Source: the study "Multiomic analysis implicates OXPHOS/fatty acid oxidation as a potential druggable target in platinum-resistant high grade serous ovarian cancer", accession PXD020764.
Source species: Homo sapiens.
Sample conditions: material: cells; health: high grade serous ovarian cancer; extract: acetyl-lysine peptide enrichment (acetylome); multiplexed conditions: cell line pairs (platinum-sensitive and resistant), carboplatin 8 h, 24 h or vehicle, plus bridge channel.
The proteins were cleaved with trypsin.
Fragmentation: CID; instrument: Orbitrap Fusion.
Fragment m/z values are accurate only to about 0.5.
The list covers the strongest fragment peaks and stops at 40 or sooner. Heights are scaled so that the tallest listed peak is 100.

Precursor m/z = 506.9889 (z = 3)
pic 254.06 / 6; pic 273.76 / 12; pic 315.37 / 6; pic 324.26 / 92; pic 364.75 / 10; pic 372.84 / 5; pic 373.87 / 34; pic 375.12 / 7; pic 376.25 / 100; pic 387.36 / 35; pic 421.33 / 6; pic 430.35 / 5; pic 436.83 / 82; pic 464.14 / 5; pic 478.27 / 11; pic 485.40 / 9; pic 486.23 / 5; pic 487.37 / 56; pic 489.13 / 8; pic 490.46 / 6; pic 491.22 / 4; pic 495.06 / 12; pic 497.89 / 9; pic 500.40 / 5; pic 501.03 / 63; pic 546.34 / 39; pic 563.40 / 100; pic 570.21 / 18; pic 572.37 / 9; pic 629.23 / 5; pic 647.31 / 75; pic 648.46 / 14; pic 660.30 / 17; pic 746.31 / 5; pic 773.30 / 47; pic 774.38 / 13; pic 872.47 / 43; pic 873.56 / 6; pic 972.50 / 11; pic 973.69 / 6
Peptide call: (tmt)-TVTELVTK(ac)K(tmt) (0.99)
Precursor mass error: +0.9 ppm
Cleavages seen: 6 of 8
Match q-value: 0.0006
From protein: pre-rRNA 2'-O-ribose RNA methyltransferase FTSJ3 (FTSJ3, Q8IY81)
Organism: Homo sapiens
Order not fixed by the main ion series: T1-T3
Interpreted peaks: 376.25 y1, 546.34 y2, 273.76 y2 2+, 647.31 y3, 324.26 y3 2+, 746.31 y4, 373.87 y4 2+, 495.06 y6 2+, 660.30 b4, 773.30 b5, 387.36 b5 2+, 872.47 b6, 436.83 b6 2+, 487.37 b7 2+, 572.37 b8 2+, 364.75 y4-H2O 2+, 421.33 y5-H2O 2+, 478.27 b7-H2O 2+, 563.40 b8-H2O 2+, 501.03 p-H2O 3+, 648.46 y3 isotope, 774.38 b5 isotope, 873.56 b6 isotope